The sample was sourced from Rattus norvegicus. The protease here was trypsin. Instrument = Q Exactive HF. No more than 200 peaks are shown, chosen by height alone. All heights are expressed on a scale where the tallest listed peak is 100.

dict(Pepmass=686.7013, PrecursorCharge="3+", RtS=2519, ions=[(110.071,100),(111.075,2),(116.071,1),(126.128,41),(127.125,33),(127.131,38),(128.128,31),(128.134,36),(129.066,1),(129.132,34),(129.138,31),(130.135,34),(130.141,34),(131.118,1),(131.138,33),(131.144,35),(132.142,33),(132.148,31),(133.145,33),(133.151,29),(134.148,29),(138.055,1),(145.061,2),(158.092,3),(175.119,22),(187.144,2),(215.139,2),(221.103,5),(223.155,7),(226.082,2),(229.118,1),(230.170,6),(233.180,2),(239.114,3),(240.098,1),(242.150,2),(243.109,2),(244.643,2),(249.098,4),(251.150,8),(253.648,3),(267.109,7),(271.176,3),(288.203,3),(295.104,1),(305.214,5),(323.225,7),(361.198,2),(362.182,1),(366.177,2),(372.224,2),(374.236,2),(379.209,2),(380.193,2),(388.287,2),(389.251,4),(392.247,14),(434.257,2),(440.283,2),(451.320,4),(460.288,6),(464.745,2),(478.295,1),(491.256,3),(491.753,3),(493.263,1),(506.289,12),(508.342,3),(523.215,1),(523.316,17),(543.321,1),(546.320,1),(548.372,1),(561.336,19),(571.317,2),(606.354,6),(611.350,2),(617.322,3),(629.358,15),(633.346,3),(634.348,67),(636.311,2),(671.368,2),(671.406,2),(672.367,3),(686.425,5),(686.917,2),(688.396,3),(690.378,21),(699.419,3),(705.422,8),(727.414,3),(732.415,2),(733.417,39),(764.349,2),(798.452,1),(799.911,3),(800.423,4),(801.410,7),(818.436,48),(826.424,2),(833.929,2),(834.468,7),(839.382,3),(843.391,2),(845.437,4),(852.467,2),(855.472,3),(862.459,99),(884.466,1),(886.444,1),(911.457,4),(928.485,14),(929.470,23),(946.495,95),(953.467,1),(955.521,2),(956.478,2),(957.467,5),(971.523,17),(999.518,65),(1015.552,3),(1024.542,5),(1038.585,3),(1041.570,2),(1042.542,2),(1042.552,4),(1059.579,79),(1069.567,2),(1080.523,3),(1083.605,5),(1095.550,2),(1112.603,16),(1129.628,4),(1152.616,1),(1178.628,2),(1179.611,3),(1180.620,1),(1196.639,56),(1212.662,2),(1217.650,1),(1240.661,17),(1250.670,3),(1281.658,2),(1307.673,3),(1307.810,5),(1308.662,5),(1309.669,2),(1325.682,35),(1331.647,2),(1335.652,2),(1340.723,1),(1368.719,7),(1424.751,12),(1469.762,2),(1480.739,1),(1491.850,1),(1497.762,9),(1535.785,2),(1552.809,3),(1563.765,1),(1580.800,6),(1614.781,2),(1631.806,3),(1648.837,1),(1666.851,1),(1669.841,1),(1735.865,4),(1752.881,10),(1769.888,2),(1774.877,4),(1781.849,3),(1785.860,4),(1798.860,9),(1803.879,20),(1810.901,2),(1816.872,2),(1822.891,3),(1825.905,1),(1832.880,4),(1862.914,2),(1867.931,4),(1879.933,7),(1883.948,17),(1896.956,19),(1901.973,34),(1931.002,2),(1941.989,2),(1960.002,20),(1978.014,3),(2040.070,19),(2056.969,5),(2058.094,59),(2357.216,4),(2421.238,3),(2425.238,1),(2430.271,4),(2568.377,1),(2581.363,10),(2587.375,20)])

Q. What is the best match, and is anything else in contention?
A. (+304.21)-SNQVEHLQQETATLR, almost certain

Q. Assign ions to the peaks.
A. 110.07 = immonium H, 111.08 = immonium H M+1, 126.13 = tag reporter, 127.13 = tag reporter, 127.13 = tag reporter, 128.13 = tag reporter, 128.13 = tag reporter, 129.13 = tag reporter, 129.14 = tag reporter, 130.14 = tag reporter, 130.14 = tag reporter, 131.14 = tag reporter, 131.14 = tag reporter, 132.14 = tag reporter, 132.15 = tag reporter, 133.15 = tag reporter, 133.15 = tag reporter, 134.15 = tag reporter, 158.09 = y1-NH3, 175.12 = y1, 187.14 = internal TL-CO, 215.14 = internal TL, 223.16 = internal HL-CO, 229.12 = internal VE, 239.11 = internal EH-CO, 242.15 = internal LQ, 243.11 = internal NQ, 249.10 = internal EH-H2O, 251.15 = internal HL, 267.11 = internal EH, 271.18 = y2-NH3, 288.20 = y2, 305.21 = whole tag, 362.18 = internal EHL-H2O, 366.18 = internal VEH, 372.22 = y3-NH3, 379.21 = internal HLQ, 380.19 = internal EHL, 389.25 = y3, 392.25 = b1, 460.29 = y4, 464.75 = y8-H2O++, 478.30 = a2, 491.26 = b6-H2O++, 491.75 = b6-NH3++, 506.29 = b2, 543.32 = y5-H2O, 561.34 = y5, 606.35 = a3, 617.32 = b3-NH3, 634.35 = b3, 672.37 = y6-H2O, 690.38 = y6, 705.42 = a4, 733.42 = b4, 799.91 = b11++, 800.42 = y7-H2O, 801.41 = y7-NH3, 818.44 = y7, 826.42 = b12-H2O++, 833.93 = y14++, 834.47 = a5, 845.44 = b5-NH3, 862.46 = b5, 928.49 = y8-H2O, 929.47 = y8-NH3, 946.50 = y8, 971.52 = a6, 999.52 = b6, 1041.57 = y9-H2O, 1042.55 = y9-NH3, 1059.58 = y9, 1112.60 = b7, 1178.63 = y10-H2O, 1179.61 = y10-NH3, 1180.62 = y10-NH3 M+1, 1196.64 = y10, 1212.66 = a8, 1240.66 = b8, 1307.67 = y11-H2O, 1308.66 = y11-NH3, 1309.67 = y11-NH3 M+1, 1325.68 = y11, 1340.72 = a9, 1368.72 = b9, 1424.75 = y12, 1469.76 = a10, 1480.74 = b10-NH3, 1497.76 = b10, 1535.79 = y13-NH3, 1552.81 = y13, 1580.80 = b11-H2O, 1648.84 = y14-H2O, 1666.85 = y14, 1669.84 = b12, 1752.88 = b13-H2O, 2058.09 = p

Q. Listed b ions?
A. b1, b2, b3, b4, b5, b6, b7, b8, b9, b10, b11 and b12.

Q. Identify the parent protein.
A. Golgin A3 (Golga3, D3ZLD5), residues 817 to 831.

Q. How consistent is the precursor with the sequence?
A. Calc. m/z 686.7015, error -0.3 ppm.

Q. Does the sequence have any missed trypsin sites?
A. Zero missed sites.